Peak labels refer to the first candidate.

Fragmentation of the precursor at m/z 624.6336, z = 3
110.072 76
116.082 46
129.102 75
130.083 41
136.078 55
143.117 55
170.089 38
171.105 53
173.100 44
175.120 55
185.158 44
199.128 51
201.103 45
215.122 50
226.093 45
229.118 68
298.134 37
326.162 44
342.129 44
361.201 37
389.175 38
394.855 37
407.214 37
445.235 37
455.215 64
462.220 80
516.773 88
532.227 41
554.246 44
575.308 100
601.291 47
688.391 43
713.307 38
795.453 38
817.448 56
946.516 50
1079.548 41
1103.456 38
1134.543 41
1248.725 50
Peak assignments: y1 +R = 175.120; y5 = 575.308; y6 +I = 688.391; y7 +E = 817.448; b2 +VE = 229.118
Peptide candidates:
- VENEPEDLEEILGTER [90%]
Formula: C78H126N20O33
Error: -0.3 ppm
Intensity explained: 16%
Bonds covered: 5 of 15
Observed mass: 1870.879 Da
Stretches of unproven order: V1-E2, N3-E9, L12-E15

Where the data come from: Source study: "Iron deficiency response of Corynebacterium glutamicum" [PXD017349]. Organism: Corynebacterium glutamicum ATCC 13032. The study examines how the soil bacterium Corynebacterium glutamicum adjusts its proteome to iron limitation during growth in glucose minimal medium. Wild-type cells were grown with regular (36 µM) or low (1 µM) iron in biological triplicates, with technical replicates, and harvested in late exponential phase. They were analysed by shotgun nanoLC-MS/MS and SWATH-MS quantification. Experimental condition: strain: ATCC 13032; genotype: wild type; material: cells; medium: glucose minimal medium; time: late exponential phase; treatment: regular iron; dose: 36 µM iron. The enzyme used for digestion was trypsin. Measurements were performed with TripleTOF 6600 as the instrument.